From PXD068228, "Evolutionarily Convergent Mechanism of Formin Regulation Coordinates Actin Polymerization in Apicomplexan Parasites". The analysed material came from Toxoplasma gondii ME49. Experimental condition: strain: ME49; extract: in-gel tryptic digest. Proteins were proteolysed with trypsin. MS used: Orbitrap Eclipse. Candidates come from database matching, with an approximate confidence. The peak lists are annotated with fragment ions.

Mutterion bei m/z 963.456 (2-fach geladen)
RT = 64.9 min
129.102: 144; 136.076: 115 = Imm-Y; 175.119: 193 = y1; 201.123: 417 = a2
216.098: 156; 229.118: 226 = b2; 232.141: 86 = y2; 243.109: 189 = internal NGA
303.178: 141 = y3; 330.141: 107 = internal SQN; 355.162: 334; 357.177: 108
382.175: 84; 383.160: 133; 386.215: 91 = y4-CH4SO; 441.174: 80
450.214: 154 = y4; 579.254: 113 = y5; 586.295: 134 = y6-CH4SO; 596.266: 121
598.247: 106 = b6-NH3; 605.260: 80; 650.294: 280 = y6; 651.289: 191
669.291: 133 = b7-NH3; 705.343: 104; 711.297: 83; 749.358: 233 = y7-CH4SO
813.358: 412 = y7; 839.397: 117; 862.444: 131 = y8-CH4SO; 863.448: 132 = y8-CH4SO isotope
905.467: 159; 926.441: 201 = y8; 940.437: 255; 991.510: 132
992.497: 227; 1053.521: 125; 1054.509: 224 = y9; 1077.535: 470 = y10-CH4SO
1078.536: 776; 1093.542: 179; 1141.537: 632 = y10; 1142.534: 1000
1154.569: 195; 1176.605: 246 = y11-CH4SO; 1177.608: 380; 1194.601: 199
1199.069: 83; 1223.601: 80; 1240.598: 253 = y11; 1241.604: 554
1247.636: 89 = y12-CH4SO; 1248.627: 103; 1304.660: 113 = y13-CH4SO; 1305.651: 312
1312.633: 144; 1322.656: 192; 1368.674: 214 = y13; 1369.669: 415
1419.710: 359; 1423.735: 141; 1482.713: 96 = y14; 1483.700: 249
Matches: {"DISQNGAVSQLYAEM[+15.9949]AGR": 0.98}
Molecular formula: C79H128N24O30S
Intensity explained: 43%
Backbone bonds with an ion: 14 of 17
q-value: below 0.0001
From protein: 60S ribosomal protein L18a (RPL18A, A0A125YSP5)
Residues: 103-120